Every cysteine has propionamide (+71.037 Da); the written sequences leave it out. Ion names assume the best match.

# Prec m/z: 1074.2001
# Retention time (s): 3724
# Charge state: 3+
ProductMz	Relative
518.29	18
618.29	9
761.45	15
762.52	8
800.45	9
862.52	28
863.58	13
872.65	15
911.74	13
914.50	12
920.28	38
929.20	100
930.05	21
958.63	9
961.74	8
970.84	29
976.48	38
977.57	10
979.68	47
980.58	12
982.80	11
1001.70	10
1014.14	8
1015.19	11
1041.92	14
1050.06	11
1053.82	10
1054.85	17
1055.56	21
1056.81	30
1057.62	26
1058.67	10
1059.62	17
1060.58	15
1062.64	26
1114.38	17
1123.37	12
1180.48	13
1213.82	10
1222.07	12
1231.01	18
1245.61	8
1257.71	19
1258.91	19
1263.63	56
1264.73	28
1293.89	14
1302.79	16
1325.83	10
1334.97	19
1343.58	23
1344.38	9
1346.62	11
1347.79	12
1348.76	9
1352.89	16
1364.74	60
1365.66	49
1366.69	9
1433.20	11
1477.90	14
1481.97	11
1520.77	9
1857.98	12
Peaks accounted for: 929.20 b18++, 1364.74 y13, 1263.63 y12, 1365.66 y13 13C, 979.68 b19++, 920.28 b18-H2O++, 976.48 y10, 862.52 y9, 1264.73 y12 13C, 1257.71 b12, 1258.91 b12 13C, 518.29 y5, 1059.62 y11-H2O, 1302.79 b25++, 872.65 b17++, 761.45 y8, 1477.90 y14, 1293.89 b25-H2O++, 863.58 y9 13C, 1123.37 b21++, 982.80 y19++, 977.57 y10 13C, 762.52 y8 13C
Proposed peptides:
1. VTRPNGGDLFTVGDAENITWTNTGSVGNSLK (90%)
PTMs: none
Share of listed intensity explained: 53%
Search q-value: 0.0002

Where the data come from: Differential ultracentrifugation (10 000 S and 100 S), protein extraction, SDS-PAGE with 10 slices per lane, in-gel trypsin digestion, C18 ZipTip cleanup, Easy-nLC II nano-HPLC with LTQ Orbitrap Velos MS/MS. Experimental condition: run type: fraction series; organism: Methanosaeta and Candidatus Velamenicoccus archaeovorus (enrichment culture); material: cells; medium: methanogenic medium with limonene as carbon source; extract: 10 000 S pellet (10kS cells); fraction: gel slice 02. Proteins were subjected to digestion with trypsin. The instrument in this experiment was LTQ Orbitrap Velos; ions were fragmented by CID. Expect fragment mass errors of up to 0.5 m/z.